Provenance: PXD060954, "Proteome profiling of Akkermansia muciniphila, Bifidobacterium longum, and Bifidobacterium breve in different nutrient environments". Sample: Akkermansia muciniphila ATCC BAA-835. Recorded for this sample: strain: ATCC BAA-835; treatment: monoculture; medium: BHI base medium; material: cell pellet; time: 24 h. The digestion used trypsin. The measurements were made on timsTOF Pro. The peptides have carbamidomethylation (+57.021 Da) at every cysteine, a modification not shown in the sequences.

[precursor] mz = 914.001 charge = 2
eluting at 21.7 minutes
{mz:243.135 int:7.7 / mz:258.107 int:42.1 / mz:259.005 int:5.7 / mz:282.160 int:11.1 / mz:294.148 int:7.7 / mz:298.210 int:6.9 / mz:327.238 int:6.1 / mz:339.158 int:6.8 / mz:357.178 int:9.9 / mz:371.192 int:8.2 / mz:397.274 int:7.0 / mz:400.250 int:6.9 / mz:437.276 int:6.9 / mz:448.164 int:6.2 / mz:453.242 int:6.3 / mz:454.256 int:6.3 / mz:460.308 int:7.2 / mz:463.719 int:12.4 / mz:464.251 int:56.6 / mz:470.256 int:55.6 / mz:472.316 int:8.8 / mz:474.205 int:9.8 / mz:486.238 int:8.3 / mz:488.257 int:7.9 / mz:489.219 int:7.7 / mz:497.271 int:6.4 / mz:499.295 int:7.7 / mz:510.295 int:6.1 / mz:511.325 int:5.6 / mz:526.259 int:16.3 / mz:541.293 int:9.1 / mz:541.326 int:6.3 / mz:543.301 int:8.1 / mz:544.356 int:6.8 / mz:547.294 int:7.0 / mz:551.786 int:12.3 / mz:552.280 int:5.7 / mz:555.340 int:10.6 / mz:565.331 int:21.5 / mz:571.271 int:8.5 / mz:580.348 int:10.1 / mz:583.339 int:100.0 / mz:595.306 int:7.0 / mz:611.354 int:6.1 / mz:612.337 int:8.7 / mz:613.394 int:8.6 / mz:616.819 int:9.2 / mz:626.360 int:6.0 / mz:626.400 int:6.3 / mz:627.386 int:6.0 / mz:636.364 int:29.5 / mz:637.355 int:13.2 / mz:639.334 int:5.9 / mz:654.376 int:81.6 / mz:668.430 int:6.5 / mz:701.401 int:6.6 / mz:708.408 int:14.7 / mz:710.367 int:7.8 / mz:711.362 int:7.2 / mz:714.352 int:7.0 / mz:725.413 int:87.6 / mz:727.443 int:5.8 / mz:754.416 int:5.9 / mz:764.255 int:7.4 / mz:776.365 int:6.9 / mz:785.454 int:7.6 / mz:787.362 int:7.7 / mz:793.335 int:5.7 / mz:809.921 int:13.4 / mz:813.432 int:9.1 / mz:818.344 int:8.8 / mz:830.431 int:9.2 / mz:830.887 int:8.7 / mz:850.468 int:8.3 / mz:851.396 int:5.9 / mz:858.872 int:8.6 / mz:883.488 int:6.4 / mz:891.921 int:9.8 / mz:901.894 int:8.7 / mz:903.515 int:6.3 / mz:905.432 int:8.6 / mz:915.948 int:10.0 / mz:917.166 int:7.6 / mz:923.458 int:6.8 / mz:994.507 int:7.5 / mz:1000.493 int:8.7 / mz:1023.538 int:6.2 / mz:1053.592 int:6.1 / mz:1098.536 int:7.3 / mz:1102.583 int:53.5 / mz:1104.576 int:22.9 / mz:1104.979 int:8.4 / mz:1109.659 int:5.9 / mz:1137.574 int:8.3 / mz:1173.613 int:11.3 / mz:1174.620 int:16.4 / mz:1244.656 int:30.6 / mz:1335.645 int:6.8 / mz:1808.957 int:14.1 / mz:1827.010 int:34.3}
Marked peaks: y2 at 294.148, y4 at 464.251, y10 at 1102.583, y10++ at 551.786, y11 at 1173.613, y12 at 1244.656, y15++ at 785.454, b2 at 258.107, b3 at 357.178, b4 at 470.256, b5 at 583.339, b6 at 654.376, b7 at 725.413, b11 at 1137.574, b4-NH3 at 453.242, b5-H2O at 565.331, b6-H2O at 636.364, b6-NH3 at 637.355, int. EL at 243.135, int. LLA at 298.210, int. PEGELL at 639.334, y11 13C at 1174.620
Top hit: EQVLLAAPEGELLAVM[+15.9949]K 99%
PTMs: oxidation on M16 | Elemental formula: C81H139N19O26S | Calculated mass: 1825.9859 Da | Explained intensity: 50% | Bond coverage: 9 of 16 | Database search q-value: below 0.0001 | Organism: Akkermansia muciniphila